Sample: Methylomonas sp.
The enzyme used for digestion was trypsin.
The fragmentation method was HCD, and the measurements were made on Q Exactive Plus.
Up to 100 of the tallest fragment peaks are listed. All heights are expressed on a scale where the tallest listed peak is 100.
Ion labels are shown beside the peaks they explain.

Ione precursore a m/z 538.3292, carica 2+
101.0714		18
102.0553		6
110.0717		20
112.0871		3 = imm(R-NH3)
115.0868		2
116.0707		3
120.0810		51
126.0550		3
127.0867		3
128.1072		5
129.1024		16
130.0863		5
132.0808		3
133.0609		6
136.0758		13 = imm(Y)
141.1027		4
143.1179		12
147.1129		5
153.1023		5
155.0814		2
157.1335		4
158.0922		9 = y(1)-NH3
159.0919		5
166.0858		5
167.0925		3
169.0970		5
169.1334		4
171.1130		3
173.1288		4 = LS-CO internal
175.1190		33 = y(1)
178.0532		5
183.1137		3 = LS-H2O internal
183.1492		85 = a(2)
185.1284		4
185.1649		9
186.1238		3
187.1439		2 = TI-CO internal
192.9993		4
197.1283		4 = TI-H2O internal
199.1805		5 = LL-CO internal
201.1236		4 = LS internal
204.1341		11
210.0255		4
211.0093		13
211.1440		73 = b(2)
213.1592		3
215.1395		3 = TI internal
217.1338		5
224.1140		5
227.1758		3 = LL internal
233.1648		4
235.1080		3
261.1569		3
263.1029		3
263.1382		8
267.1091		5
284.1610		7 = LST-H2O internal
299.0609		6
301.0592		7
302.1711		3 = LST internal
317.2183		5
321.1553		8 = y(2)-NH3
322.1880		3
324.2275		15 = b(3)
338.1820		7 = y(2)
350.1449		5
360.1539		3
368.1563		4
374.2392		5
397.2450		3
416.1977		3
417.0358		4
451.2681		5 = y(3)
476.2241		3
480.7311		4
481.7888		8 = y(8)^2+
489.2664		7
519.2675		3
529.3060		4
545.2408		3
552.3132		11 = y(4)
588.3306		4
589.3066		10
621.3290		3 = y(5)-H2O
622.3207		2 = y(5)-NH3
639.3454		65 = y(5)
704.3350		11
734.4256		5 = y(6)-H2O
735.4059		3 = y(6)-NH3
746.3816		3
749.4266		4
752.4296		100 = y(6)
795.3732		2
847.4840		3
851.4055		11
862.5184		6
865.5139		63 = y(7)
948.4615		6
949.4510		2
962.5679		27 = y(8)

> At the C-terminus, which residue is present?
Arginine (R)

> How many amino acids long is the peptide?
It has 9 residues.

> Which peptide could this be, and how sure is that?
- IPLLSTIYR, high

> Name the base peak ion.
m/z 752.4296 = y(6); the last 6 residues (LSTIYR), charge 1+.

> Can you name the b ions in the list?
b2 and b3.

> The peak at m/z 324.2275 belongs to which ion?
At m/z 324.2275 the ion is b(3), which denotes the first 3 residues (IPL), charge 1+.

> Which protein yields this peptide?
DUF502 domain-containing protein (A1332_13370, A0A177MHQ5, Methylomonas methanica), residues 85 to 93; it is shared, with other genes numbering 4.